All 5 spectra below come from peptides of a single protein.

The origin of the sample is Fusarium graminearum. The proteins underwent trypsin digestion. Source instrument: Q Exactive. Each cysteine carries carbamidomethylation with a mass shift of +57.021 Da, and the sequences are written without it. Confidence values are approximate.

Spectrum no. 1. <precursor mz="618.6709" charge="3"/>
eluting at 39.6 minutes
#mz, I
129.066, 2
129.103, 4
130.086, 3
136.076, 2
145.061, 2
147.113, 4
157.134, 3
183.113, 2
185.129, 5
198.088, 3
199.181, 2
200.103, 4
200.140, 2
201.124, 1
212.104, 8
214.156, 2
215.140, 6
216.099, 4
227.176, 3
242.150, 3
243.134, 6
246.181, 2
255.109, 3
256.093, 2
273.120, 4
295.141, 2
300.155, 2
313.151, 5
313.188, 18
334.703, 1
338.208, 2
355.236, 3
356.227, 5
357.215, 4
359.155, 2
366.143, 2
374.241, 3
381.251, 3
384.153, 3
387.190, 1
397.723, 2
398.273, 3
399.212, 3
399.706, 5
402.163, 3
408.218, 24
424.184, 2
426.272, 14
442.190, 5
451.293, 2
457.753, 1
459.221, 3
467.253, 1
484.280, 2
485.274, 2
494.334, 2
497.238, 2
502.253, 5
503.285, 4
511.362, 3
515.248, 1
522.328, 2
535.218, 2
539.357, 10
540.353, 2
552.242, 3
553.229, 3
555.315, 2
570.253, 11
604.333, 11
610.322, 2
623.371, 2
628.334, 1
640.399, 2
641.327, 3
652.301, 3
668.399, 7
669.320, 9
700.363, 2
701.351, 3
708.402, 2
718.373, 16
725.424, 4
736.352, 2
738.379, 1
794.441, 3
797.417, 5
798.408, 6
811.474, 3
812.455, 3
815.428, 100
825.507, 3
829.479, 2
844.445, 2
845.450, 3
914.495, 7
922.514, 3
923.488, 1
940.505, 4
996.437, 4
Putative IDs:
#1 LAQLLEGSQVPNTEQVK (99%)
Explained peaks:
129.10,y(1)-H2O
130.09,y(1)-NH3
145.06,internal GS
147.11,y(1)
157.13,a(2)
185.13,b(2)
198.09,internal SQ-H2O
199.18,internal LL-CO
200.10,internal AQ
212.10,internal PN
214.16,internal QL-CO
215.14,internal LE-CO
216.10,internal SQ
227.18,internal LL
242.15,internal QL
243.13,internal LE
246.18,y(2)
255.11,internal GSQ-H2O
273.12,internal GSQ
295.14,internal PNT-H2O
300.16,internal LEG
313.15,internal PNT
313.19,b(3)
355.24,internal QLL
357.22,y(3)-NH3
359.16,internal TEQ
374.24,y(3)
387.19,internal LEGS
399.21,y(7)-H2O(2+)
399.71,y(7)-NH3(2+)
402.16,internal EGSQ
408.22,y(7)(2+)
426.27,b(4)
457.75,y(8)(2+)
484.28,internal QLLE
485.27,y(4)-H2O
503.29,y(4)
511.36,a(5)
522.33,b(5)-NH3
539.36,b(5)
570.25,internal PNTEQ
604.33,y(5)
668.40,b(6)
669.32,internal PNTEQV
700.36,y(6)-H2O
701.35,y(6)-NH3
708.40,b(7)-NH3
718.37,y(6)
725.42,b(7)
794.44,b(8)-H2O
797.42,y(7)-H2O
798.41,y(7)-NH3
812.46,b(8)
815.43,y(7)
914.50,y(8)
923.49,b(9)-NH3
940.51,b(9)

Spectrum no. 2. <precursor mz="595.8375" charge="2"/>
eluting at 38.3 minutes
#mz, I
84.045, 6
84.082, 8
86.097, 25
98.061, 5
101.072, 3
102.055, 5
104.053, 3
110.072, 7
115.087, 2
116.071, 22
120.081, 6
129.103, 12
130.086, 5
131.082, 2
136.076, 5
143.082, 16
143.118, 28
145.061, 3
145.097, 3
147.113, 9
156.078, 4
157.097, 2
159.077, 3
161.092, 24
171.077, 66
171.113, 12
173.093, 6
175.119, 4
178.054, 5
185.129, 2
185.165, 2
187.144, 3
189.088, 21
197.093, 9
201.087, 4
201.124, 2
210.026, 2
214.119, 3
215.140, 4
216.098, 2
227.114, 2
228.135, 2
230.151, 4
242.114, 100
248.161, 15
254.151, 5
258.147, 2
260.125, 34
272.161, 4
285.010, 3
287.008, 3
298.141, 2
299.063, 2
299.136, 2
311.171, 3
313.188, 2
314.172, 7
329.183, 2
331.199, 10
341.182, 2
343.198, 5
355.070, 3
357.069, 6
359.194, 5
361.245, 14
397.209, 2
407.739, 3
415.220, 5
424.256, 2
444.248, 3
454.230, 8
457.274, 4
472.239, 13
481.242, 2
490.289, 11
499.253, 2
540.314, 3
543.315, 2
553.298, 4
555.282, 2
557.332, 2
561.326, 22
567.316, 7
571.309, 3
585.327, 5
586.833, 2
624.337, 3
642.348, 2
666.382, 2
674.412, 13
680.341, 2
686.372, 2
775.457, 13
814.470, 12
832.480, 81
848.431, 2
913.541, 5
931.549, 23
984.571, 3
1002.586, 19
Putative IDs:
#1 STAVGTIAEITK (99%)
Explained peaks:
84.05,Imm-E-H2O
84.08,Imm-K-NH3
86.10,Imm-L/I
102.06,Imm-E
129.10,y(1)-H2O
130.09,y(1)-NH3
131.08,internal GT-CO
143.12,internal AV-CO
145.10,internal TA-CO
147.11,y(1)
157.10,internal VG
159.08,internal GT
161.09,a(2)
171.08,b(2)-H2O
171.11,internal AV
173.09,internal TA
185.13,internal IA
187.14,internal TI-CO
189.09,b(2)
201.09,internal AE
215.14,internal TI
228.14,internal AVG
230.15,y(2)-H2O
242.11,b(3)-H2O
248.16,y(2)
254.15,internal TAV-H2O
258.15,internal VGT
260.13,b(3)
272.16,internal TAV
314.17,internal IAE
329.18,internal TAVG
331.20,a(4)
341.18,b(4)-H2O
343.20,internal GTIA
359.19,b(4)
361.25,y(3)
407.74,y(8)-H2O(2+)
415.22,internal TIAE
457.27,y(9)-H2O(2+)
490.29,y(4)
499.25,b(6)-H2O
543.32,y(5)-H2O
561.33,y(5)
586.83,prec-H2O(2+)
674.41,y(6)
775.46,y(7)
814.47,y(8)-H2O
832.48,y(8)
913.54,y(9)-H2O
931.55,y(9)
984.57,y(10)-H2O
1002.59,y(10)

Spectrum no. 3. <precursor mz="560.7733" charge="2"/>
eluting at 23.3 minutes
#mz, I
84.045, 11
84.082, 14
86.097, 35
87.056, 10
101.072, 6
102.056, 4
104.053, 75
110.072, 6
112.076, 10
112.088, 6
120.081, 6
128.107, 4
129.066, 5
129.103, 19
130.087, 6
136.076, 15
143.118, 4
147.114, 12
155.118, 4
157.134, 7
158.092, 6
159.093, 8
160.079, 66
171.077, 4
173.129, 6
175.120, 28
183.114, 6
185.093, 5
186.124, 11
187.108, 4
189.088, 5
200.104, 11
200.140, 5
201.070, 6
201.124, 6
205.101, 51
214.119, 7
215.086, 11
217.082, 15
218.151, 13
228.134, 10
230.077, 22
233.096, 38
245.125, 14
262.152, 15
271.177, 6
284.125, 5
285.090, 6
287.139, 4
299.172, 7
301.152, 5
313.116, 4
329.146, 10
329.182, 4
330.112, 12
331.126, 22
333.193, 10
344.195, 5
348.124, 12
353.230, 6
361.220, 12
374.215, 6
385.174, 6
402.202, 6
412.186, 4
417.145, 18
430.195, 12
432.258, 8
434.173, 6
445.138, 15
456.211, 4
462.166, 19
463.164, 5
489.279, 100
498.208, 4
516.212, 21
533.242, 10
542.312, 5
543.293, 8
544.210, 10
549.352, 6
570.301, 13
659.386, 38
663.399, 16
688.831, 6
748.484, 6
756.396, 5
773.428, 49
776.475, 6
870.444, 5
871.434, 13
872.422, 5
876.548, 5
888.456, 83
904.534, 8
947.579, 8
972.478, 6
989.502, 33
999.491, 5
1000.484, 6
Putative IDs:
#1 MTDNVAGAVSR (99%)
Explained peaks:
87.06,Imm-N
101.07,internal AG-CO
104.05,Imm-M
112.09,Imm-R-NH3
129.07,internal AG
158.09,y(1)-NH3
175.12,y(1)
186.12,internal NV-CO
187.11,internal VS
189.09,internal TD-CO
200.10,internal AGA
205.10,a(2)
214.12,internal NV
215.09,b(2)-H2O
217.08,internal TD
228.13,internal VAG
230.08,internal DN
233.10,b(2)
245.13,y(2)-NH3
262.15,y(2)
299.17,internal VAGA
313.12,internal TDN-H2O
329.15,internal DNV
330.11,b(3)-H2O
331.13,internal TDN
344.20,y(3)-NH3
348.12,b(3)
361.22,y(3)
430.20,internal TDNV
432.26,y(4)
434.17,a(4)
445.14,b(4)-NH3
462.17,b(4)
489.28,y(5)
542.31,y(6)-H2O
543.29,y(6)-NH3
544.21,b(5)-NH3
659.39,y(7)
756.40,y(8)-NH3
773.43,y(8)
870.44,y(9)-H2O
871.43,y(9)-NH3
888.46,y(9)
972.48,y(10)-NH3
989.50,y(10)

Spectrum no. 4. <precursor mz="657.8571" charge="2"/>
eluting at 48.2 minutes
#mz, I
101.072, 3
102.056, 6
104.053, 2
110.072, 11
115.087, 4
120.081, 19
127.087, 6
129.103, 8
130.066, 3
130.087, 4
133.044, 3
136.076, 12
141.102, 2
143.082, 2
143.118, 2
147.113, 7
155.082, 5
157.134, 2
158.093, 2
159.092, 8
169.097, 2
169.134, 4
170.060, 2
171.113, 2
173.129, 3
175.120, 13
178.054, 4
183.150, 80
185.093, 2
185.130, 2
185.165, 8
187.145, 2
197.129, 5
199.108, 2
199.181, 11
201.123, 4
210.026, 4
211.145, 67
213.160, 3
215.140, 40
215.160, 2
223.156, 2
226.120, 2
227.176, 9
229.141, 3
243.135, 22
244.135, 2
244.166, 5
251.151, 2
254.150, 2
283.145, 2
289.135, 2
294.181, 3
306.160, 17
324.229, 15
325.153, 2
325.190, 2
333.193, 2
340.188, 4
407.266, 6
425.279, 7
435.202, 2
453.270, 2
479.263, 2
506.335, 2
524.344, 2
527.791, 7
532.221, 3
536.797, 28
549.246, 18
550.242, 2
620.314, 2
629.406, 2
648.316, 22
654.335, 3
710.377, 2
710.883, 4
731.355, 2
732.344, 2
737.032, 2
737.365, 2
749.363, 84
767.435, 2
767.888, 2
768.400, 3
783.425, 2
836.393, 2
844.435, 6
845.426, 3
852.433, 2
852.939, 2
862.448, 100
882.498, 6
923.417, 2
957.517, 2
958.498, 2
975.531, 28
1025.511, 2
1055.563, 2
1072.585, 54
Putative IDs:
#1 LEPLLTVNEMR (99%)
Explained peaks:
102.06,Imm-E
104.05,Imm-M
158.09,y(1)-NH3
173.13,internal TV-CO
175.12,y(1)
183.15,internal PL-CO
199.18,internal LL-CO
201.12,internal TV
211.15,internal PL
215.14,a(2)
227.18,internal LL
243.14,b(2)
289.14,y(2)-NH3
306.16,y(2)
324.23,internal PLL
340.19,b(3)
425.28,a(4)
435.20,y(3)
453.27,b(4)
479.26,y(8)-H2O(2+)
524.34,internal PLLTV
527.79,y(9)-H2O(2+)
532.22,y(4)-NH3
536.80,y(9)(2+)
549.25,y(4)
648.32,y(5)
731.36,y(6)-H2O
749.36,y(6)
844.44,y(7)-H2O
845.43,y(7)-NH3
862.45,y(7)
957.52,y(8)-H2O
958.50,y(8)-NH3
975.53,y(8)
1055.56,y(9)-NH3
1072.59,y(9)

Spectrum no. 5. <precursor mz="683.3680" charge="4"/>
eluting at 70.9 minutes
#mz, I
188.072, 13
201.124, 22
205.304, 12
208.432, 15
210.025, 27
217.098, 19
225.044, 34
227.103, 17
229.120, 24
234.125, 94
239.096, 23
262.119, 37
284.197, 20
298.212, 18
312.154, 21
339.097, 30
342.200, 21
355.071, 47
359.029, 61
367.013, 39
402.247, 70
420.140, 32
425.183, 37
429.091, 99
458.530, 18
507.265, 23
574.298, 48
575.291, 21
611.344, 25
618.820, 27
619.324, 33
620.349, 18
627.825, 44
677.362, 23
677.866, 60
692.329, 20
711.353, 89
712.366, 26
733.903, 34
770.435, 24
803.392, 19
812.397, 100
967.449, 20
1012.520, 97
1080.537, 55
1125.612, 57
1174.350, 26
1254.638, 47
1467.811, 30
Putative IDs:
#1 NFYTKPESLLALVEISLTHGDAGVR (99%)
Explained peaks:
201.12,internal SL
227.10,internal PE
229.12,internal VE
234.13,a(2)
262.12,b(2)
284.20,internal ALV
298.21,internal LLA
342.20,internal LVE
402.25,y(4)
425.18,b(3)
574.30,y(6)
611.34,internal PESLLA
618.82,y(12)-H2O(2+)
619.32,y(12)-H2O(2+) M+1
627.83,y(12)(2+)
677.36,y(13)(2+)
711.35,y(7)
733.90,y(14)(2+)
812.40,y(8)
967.45,b(8)
1012.52,y(10)
1080.54,b(9)
1125.61,y(11)
1254.64,y(12)

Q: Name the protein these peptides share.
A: Importin N-terminal domain-containing protein (FUG_LOCUS511625, A0A2H3HRP9, Gibberella zeae).

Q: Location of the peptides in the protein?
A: LAQLLEGSQVPNTEQVK (6-22), NFYTKPESLLALVEISLTHGDAGVR (31-55), STAVGTIAEITK (902-913), LEPLLTVNEMR (973-983), MTDNVAGAVSR (984-994).

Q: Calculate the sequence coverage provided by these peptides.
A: 7%, that is 76 of 1101 residues.